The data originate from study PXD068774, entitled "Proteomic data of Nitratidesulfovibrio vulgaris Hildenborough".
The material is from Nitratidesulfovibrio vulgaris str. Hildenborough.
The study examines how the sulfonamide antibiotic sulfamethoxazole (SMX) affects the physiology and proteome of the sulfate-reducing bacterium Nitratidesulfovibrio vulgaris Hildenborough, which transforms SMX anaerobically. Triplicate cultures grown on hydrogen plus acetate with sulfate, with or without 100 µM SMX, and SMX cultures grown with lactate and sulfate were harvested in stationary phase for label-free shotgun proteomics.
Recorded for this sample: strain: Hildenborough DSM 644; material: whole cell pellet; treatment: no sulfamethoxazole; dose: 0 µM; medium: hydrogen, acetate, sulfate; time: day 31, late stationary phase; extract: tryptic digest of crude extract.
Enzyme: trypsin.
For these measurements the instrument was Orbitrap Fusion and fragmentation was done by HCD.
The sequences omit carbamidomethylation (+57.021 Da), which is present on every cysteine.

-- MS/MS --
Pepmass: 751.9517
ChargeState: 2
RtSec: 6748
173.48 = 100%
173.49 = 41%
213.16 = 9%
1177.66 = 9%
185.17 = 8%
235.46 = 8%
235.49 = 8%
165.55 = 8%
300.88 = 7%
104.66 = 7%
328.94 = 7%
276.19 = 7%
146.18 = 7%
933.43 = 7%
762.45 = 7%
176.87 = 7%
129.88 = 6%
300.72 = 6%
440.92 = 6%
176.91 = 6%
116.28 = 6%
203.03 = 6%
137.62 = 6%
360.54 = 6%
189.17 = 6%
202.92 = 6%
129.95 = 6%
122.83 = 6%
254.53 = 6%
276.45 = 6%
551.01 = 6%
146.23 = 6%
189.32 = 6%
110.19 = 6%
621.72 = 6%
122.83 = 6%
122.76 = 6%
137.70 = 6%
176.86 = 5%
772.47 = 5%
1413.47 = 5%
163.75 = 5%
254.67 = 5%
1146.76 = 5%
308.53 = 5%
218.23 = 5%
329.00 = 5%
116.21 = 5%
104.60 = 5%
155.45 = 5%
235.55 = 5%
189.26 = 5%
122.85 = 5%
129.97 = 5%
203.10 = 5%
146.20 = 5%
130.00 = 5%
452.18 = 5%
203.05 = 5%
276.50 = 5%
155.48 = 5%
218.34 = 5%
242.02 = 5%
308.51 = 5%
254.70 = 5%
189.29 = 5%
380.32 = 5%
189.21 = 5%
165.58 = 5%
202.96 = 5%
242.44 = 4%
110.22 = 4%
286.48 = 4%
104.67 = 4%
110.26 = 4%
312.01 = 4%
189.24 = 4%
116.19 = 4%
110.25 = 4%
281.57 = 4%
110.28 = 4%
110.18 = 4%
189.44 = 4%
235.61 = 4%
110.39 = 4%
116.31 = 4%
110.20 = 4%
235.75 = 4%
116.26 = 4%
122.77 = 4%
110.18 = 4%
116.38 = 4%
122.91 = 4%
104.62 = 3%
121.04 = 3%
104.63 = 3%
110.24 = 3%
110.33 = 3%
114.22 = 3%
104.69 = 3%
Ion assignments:
762.45 y8
1177.66 y12
213.16 b2
185.17 a2
Suggested sequence: VLLSSLQGAAFVAVK [0.60]